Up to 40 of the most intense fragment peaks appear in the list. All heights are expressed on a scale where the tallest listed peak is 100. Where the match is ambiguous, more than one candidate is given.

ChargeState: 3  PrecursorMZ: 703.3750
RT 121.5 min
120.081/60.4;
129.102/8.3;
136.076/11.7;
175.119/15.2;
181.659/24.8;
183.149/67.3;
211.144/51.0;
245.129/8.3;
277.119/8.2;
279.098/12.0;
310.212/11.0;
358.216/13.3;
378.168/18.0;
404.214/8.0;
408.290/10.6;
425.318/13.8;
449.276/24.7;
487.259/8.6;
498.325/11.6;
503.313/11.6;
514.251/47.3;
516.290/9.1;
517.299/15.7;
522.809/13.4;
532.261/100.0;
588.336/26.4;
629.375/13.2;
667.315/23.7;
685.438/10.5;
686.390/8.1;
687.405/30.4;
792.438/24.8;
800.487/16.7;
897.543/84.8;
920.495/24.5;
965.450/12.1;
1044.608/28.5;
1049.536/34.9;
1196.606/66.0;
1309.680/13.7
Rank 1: YDVMVTAAGGVFPLVALAEGK
Estimated confidence: 0.99
PTMs: none; Formula: C97H154N22O28S; Monoisotopic mass: 2107.1024 Da; Matched intensity: 39%; Backbone bonds with an ion: 10 of 20; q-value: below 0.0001; Species: Mycobacterium tuberculosis; Order taken from the database: Y1-D2, M4-G10, A18-K21
Peak assignments:
  404.214 y4
  517.299 y5
  588.336 y6
  687.405 y7
  800.487 y8
  897.543 y9
  449.276 y9^2+
  1044.608 y10
  522.809 y10^2+
  279.098 b2
  378.168 b3
  965.450 b10
  129.102 y1-H2O
  310.212 int PLV
  358.216 int FPL
  120.081 F immonium
  136.076 Y immonium

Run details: Organism of origin: Mycobacterium tuberculosis H37Rv. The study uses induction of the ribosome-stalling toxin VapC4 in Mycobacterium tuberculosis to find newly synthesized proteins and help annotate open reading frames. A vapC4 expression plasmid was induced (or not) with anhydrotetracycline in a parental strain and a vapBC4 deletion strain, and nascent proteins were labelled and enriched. The proteins were cleaved with trypsin. Acquisition was done on Orbitrap Eclipse.